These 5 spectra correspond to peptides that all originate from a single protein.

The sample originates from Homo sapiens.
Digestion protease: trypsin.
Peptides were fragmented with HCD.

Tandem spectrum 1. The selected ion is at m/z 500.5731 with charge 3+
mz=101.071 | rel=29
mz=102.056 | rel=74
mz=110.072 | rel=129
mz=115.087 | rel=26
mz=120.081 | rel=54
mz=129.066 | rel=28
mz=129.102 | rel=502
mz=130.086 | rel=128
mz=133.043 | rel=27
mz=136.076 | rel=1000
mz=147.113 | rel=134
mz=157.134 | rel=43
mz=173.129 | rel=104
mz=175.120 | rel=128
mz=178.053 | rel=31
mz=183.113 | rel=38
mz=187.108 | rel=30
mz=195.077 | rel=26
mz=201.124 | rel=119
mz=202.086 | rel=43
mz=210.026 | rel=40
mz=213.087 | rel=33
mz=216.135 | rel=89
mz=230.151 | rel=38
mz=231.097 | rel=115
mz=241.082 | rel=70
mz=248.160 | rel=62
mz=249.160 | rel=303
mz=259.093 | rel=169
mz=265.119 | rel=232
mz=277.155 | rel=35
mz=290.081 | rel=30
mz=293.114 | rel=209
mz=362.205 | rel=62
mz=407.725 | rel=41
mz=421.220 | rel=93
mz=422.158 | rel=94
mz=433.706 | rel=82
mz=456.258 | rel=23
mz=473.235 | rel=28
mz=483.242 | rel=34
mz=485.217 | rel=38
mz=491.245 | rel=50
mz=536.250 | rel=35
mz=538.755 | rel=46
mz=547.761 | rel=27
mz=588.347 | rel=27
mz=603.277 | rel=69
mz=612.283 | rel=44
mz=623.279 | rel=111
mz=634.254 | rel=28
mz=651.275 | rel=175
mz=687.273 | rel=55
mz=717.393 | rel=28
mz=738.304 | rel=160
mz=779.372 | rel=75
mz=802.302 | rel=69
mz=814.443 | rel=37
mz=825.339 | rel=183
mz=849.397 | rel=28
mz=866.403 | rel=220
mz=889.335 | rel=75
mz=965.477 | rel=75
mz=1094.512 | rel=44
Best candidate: LYEEVSKC[+57.0215]ENTK - 0.99
Annotation: [(102.056, "E immonium"), (129.102, "y1-18"), (130.086, "y1-17"), (133.043, "C(cam) immonium"), (136.076, "Y immonium"), (147.113, "y1"), (187.108, "VS internal"), (216.135, "SK internal"), (230.151, "y2-18"), (231.097, "EE-28 internal"), (241.082, "EE-18 internal"), (248.160, "y2"), (249.160, "a2"), (259.093, "EE internal"), (265.119, "YE-28 internal"), (277.155, "b2"), (290.081, "C[+57.0215]E internal"), (293.114, "YE internal"), (362.205, "y3"), (422.158, "YEE internal"), (433.706, "y7^2"), (473.235, "y4-18"), (483.242, "y8^2"), (491.245, "y4"), (538.755, "y9-18^2"), (547.761, "y9^2"), (603.277, "y10-18^2"), (612.283, "y10^2"), (634.254, "y5-17"), (651.275, "y5"), (779.372, "y6"), (866.403, "y7"), (965.477, "y8"), (1094.512, "y9")]

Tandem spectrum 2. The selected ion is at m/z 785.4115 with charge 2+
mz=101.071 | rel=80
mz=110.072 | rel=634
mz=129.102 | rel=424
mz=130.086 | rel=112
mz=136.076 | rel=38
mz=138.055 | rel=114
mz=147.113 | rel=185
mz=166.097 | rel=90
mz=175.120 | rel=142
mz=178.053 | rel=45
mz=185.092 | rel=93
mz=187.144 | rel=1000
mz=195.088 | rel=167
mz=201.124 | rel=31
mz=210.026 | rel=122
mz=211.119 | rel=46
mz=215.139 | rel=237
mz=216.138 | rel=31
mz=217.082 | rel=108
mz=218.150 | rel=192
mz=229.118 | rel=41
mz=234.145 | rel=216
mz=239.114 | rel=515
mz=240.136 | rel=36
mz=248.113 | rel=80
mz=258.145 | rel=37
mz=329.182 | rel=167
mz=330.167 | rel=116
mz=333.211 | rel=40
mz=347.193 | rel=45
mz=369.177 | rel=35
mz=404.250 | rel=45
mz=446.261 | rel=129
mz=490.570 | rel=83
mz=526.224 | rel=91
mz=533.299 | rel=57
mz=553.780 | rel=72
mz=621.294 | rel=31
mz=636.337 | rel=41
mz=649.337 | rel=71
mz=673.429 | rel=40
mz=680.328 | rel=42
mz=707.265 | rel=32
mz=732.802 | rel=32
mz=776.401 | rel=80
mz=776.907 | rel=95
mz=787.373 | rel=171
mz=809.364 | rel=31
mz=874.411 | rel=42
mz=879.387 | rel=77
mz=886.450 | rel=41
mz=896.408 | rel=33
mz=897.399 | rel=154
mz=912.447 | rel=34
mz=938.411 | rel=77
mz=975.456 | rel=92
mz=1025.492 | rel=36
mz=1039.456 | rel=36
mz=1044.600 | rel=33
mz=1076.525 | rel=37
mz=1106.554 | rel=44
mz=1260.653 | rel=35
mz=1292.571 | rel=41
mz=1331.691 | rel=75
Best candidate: HTASEIEEKVVEAK - 0.99
Annotation: [(110.072, "H immonium"), (129.102, "y1-18"), (130.086, "y1-17"), (147.113, "y1"), (201.124, "y2-17"), (211.119, "a2"), (217.082, "SE internal"), (218.150, "y2"), (229.118, "VE internal"), (239.114, "b2"), (240.136, "EK-18 internal"), (258.145, "EK internal"), (329.182, "y3-18"), (330.167, "y3-17"), (347.193, "y3"), (446.261, "y4"), (526.224, "b5"), (553.780, "b10-18^2"), (621.294, "b6-18"), (673.429, "y6"), (776.401, "precursor-18^2"), (776.907, "precursor-17^2"), (879.387, "b8-18"), (897.399, "b8"), (1025.492, "b9"), (1044.600, "y9"), (1106.554, "b10-18"), (1260.653, "y11"), (1331.691, "y12")]

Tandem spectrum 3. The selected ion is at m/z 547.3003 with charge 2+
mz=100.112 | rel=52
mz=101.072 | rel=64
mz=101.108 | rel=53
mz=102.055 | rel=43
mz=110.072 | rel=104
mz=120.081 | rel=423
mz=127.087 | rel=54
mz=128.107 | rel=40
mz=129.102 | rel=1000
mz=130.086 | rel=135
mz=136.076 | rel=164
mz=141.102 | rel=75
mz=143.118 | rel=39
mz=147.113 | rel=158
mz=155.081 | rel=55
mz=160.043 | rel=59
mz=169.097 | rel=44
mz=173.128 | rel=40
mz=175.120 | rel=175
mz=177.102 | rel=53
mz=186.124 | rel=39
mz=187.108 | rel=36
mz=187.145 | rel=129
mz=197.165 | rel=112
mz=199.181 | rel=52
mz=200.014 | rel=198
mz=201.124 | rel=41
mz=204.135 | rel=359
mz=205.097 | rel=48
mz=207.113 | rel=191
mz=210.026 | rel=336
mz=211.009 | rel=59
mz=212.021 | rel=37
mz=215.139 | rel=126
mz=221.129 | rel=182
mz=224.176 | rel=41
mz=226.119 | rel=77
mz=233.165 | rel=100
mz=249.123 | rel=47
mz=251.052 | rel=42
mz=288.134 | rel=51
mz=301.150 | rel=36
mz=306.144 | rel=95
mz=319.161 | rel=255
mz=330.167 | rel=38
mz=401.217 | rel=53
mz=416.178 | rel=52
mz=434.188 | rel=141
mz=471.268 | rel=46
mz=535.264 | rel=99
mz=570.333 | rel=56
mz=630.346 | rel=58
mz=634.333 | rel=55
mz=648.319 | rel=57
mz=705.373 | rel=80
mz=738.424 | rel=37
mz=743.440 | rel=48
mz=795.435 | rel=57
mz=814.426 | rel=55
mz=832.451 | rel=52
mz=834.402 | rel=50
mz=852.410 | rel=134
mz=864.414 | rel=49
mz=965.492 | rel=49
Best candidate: KLGFTIDN[+0.9840]GK - 0.99
Annotation: [(101.108, "a1"), (120.081, "F immonium"), (129.102, "y1-18"), (130.086, "y1-17"), (147.113, "y1"), (186.124, "y2-18"), (187.108, "y2-17"), (204.135, "y2"), (224.176, "b2-18"), (288.134, "GFT-18 internal"), (301.150, "y3-18"), (306.144, "GFT internal"), (319.161, "y3"), (330.167, "TID internal"), (416.178, "y4-18"), (434.188, "y4"), (648.319, "y6"), (834.402, "y8-18"), (852.410, "y8"), (965.492, "y9")]

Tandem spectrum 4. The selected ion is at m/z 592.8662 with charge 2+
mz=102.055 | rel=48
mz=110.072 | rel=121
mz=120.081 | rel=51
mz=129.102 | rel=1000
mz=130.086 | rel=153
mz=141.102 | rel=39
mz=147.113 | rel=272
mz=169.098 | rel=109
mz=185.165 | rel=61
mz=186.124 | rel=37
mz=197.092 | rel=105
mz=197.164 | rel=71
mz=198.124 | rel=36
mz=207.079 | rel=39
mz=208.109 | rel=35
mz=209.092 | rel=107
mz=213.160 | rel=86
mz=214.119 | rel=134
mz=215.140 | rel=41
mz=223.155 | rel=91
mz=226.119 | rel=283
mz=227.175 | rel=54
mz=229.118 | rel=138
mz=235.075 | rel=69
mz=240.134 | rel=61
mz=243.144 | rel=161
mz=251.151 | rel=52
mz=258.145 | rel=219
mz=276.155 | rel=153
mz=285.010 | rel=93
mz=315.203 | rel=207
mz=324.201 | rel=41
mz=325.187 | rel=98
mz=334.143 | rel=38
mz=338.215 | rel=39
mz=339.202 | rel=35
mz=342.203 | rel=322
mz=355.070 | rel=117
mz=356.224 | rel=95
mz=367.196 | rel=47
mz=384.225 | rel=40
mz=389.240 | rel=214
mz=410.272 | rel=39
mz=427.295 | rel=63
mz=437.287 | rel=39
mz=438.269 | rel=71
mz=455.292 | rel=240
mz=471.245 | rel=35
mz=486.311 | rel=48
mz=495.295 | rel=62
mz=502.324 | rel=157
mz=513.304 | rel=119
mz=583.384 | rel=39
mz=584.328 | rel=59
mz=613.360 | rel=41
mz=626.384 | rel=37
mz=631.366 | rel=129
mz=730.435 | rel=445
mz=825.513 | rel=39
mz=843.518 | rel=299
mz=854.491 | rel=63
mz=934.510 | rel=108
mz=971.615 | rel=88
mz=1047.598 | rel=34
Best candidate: VNKIVEILEK - 0.99
Annotation: [(102.055, "E immonium"), (129.102, "y1-18"), (130.086, "y1-17"), (147.113, "y1"), (185.165, "IV-28 internal"), (186.124, "a2"), (197.092, "b2-17"), (213.160, "IV internal"), (214.119, "b2"), (227.175, "IL internal"), (229.118, "VE internal"), (243.144, "NK internal"), (258.145, "y2-18"), (276.155, "y2"), (324.201, "b3-18"), (325.187, "b3-17"), (342.203, "IVE internal"), (389.240, "y3"), (437.287, "b4-18"), (438.269, "b4-17"), (486.311, "y8^2"), (502.324, "y4"), (613.360, "y5-18"), (631.366, "y5"), (730.435, "y6"), (825.513, "y7-18"), (843.518, "y7"), (971.615, "y8")]

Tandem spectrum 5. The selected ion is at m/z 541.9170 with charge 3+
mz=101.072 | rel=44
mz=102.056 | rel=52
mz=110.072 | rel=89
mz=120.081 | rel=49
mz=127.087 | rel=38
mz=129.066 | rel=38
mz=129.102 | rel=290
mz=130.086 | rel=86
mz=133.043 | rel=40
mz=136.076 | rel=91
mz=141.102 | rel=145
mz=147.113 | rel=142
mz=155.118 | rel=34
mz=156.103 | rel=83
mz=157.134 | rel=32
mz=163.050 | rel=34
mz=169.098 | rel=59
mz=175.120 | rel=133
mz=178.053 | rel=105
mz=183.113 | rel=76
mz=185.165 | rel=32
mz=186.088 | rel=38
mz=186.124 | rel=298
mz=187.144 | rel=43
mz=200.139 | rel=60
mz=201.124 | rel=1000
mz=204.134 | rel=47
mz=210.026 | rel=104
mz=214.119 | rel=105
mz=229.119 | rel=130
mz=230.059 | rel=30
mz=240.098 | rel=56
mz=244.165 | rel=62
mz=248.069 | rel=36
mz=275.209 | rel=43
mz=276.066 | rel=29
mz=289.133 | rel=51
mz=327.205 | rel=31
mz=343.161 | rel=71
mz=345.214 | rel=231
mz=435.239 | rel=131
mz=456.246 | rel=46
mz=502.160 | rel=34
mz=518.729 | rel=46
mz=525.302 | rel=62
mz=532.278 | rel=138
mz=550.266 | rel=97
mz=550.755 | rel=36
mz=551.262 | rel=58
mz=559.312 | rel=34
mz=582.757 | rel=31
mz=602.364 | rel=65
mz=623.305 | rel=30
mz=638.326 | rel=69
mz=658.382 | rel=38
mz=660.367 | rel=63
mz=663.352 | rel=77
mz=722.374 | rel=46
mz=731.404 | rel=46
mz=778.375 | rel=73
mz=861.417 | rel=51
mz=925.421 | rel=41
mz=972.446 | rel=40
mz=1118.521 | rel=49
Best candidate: DINVEQM[+15.9949]DIDC[+57.0215]KK - 0.99
Annotation: [(101.072, "Q immonium"), (102.056, "E immonium"), (129.102, "y1-18"), (130.086, "y1-17"), (133.043, "C(cam) immonium"), (147.113, "y1"), (201.124, "a2"), (229.119, "b2"), (275.209, "y2"), (327.205, "INV internal"), (343.161, "b3"), (435.239, "y3"), (456.246, "INVE internal"), (518.729, "y8-17^2"), (550.266, "y4"), (582.757, "y9-18^2"), (663.352, "y5"), (778.375, "y6"), (861.417, "y7-64"), (925.421, "y7"), (1118.521, "y9-64")]

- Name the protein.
  Dynein axonemal heavy chain 17 (DNAH17, Q9UFH2).